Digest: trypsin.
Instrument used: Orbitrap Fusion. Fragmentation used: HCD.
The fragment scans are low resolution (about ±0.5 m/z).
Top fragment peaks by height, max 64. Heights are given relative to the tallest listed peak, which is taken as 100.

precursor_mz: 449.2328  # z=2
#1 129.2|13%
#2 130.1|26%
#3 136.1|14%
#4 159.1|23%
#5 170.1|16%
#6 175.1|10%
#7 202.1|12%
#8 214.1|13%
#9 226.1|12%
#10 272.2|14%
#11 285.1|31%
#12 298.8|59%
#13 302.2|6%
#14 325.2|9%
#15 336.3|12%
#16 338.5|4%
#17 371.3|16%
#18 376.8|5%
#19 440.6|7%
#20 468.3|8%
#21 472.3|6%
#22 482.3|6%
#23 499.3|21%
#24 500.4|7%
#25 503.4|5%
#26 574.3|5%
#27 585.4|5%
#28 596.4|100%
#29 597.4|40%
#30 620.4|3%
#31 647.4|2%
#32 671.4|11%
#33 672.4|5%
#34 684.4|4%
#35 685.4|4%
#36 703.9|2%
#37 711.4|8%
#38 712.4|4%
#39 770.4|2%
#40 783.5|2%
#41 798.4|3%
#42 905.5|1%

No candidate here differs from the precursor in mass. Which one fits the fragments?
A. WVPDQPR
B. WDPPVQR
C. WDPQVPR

C, that is, WDPQVPR.

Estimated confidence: 0.99
Fragment annotation:
- y1, 175.1
- y2, 272.2
- y5^2, 298.8
- b2, 302.2
- y3, 371.3
- y4-NH3, 482.3
- y4, 499.3
- y4 13C, 500.4
- y5, 596.4
- y5 13C, 597.4
- y6, 711.4
- y6 13C, 712.4